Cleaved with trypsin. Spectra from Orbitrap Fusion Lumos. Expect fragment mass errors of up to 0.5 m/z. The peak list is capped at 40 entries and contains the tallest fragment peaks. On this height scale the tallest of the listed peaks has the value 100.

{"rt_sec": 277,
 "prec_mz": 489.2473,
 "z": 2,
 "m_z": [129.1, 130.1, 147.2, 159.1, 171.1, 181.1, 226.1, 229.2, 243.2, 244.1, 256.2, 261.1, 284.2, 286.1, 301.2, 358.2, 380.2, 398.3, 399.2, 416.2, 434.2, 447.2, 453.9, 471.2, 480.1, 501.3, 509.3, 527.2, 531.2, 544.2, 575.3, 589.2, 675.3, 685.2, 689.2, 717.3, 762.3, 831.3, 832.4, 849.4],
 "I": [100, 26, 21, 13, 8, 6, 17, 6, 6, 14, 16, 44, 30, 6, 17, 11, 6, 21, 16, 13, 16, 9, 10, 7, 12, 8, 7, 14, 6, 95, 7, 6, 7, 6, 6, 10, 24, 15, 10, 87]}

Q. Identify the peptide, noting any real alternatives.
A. KSSMPWNK [99%]

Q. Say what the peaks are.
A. [(129.1, "y1-18"), (147.2, "y1"), (159.1, "imm. W"), (243.2, "y2-18"), (244.1, "y2-17"), (261.1, "y2"), (286.1, "b3-17"), (434.2, "b4"), (447.2, "y3"), (480.1, "precursor-18^2"), (527.2, "y4-17"), (531.2, "b5"), (544.2, "y4"), (675.3, "y5"), (689.2, "a6"), (717.3, "b6"), (762.3, "y6"), (831.3, "b7"), (849.4, "y7")]

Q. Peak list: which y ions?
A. y1, y2, y3, y4, y5, y6 and y7.

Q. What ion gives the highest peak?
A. m/z 129.1 is due to y1-18, that is, the last residue (K), charge 1+ after loss of water.

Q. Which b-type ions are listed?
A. b4, b5, b6 and b7.

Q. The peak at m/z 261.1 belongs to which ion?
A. The ion at m/z 261.1 is y2, corresponding to the last 2 residues (NK), charge 1+.